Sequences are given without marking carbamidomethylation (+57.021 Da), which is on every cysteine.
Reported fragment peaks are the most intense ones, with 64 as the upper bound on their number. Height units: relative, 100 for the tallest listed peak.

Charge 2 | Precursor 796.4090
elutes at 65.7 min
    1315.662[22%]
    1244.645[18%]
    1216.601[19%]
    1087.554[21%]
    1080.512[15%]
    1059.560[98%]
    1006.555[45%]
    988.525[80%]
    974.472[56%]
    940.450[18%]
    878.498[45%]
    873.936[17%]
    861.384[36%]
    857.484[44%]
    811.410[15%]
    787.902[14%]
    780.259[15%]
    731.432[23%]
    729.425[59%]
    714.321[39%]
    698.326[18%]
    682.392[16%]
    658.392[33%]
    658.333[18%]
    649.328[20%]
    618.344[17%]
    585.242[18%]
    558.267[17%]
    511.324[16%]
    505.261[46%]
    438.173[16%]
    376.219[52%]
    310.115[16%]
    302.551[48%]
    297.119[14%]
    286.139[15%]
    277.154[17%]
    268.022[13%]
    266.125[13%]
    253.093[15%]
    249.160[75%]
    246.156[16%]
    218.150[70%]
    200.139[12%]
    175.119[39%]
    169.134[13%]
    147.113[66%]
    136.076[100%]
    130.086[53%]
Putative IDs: {"YIGDHQFLLESAAK": "99%"}
Modifications: none
Elemental formula: C73H110N18O22
Monoisotopic mass: 1590.8042 Da
Error: -0.5 ppm
Matched intensity: 59%
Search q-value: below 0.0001
Protein match: Uncharacterized protein ywbO (KK1_020693, A0A151UAZ8)
Observed mass: 1590.803 Da
Stretches of unproven order: Y1-I2, G3-H5, S11-A12
Peak identities:
    1315.662[22%] = y12
    1244.645[18%] = unknown
    1216.601[19%] = b10
    1087.554[21%] = b9
    1080.512[15%] = unknown
    1059.560[98%] = unknown
    1006.555[45%] = y9
    988.525[80%] = unknown
    974.472[56%] = b8
    940.450[18%] = unknown
    878.498[45%] = y8
    873.936[17%] = unknown
    861.384[36%] = b7
    857.484[44%] = unknown
    811.410[15%] = unknown
    787.902[14%] = prec-NH3²⁺
    780.259[15%] = unknown
    731.432[23%] = y7
    729.425[59%] = unknown
    714.321[39%] = b6
    698.326[18%] = unknown
    682.392[16%] = unknown
    658.392[33%] = unknown
    658.333[18%] = y12²⁺
    649.328[20%] = y12-H2O²⁺
    618.344[17%] = y6
    585.242[18%] = unknown
    558.267[17%] = unknown
    511.324[16%] = unknown
    505.261[46%] = y5
    438.173[16%] = GDHQ internal
    376.219[52%] = y4
    310.115[16%] = GDH internal
    302.551[48%] = unknown
    297.119[14%] = unknown
    286.139[15%] = IGD internal
    277.154[17%] = b2
    268.022[13%] = unknown
    266.125[13%] = HQ internal
    253.093[15%] = DH internal
    249.160[75%] = a2
    246.156[16%] = unknown
    218.150[70%] = y2
    200.139[12%] = y2-H2O
    175.119[39%] = unknown
    169.134[13%] = unknown
    147.113[66%] = y1
    136.076[100%] = imm. Y
    130.086[53%] = y1-NH3
Probable co-eluting peptide: MSEGQAMQAGELIAR [z=2] - y1 175.119, y2 246.156, y6 658.392, y7 729.425, y8 857.484, y9 988.525, y10 1059.560, y12 1244.645

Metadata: The origin of the sample is Cajanus cajan. Sample details: material: leaf. The sample was digested using trypsin. Instrument = Q Exactive HF.